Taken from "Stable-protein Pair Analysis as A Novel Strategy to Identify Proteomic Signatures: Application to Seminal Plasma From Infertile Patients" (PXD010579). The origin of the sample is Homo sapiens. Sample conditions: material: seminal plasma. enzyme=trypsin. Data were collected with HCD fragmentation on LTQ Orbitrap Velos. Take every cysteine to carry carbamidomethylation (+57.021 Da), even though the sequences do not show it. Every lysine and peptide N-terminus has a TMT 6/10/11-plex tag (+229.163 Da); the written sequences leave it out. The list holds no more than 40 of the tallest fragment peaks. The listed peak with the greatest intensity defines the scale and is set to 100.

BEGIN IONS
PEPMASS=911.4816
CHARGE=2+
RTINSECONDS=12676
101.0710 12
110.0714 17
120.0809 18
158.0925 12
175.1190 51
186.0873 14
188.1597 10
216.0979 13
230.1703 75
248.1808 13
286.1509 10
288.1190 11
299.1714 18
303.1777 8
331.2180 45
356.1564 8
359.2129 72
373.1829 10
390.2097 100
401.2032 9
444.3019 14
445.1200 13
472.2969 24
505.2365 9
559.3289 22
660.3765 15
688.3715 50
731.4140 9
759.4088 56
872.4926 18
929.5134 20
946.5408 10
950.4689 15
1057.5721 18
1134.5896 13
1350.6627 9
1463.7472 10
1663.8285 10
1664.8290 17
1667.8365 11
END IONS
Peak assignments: y1 at 175.1190 | y2 at 303.1777 | y3 at 390.2097 | y4 at 505.2365 | y8 at 950.4689 | y10 at 1134.5896 | y12 at 1350.6627 | y13 at 1463.7472 | b1 at 359.2129 | b2 at 472.2969 | b3 at 559.3289 | b4 at 688.3715 | b5 at 759.4088 | b6 at 872.4926 | b7 at 929.5134 | b8 at 1057.5721 | y1-17 at 158.0925 | y2-17 at 286.1509 | y3-17 at 373.1829 | a1 at 331.2180 | a2 at 444.3019 | a4 at 660.3765 | a5 at 731.4140 | internal-GQ at 186.0873 | internal-SQ at 216.0979 | internal-SEA at 288.1190 | internal-LGQ at 299.1714 | internal-LSEA at 401.2032 | immonium Q at 101.0710 | immonium F at 120.0809 | cleaved tag at 230.1703
Candidates, best first:
#1 ELSEALGQIFDSQR	99%
Elemental formula: C76[13C]4H129N20[15N]O27
Theoretical neutral mass: 1820.9471 Da
Precursor error: +0.8 ppm
Bonds covered: 12 of 13
Protein: Galectin-3-binding protein (LGALS3BP, Q08380)
Protein's organism: Homo sapiens
Precursor neutral mass: 1820.949 Da
Residues whose order the peaks leave open: I9-F10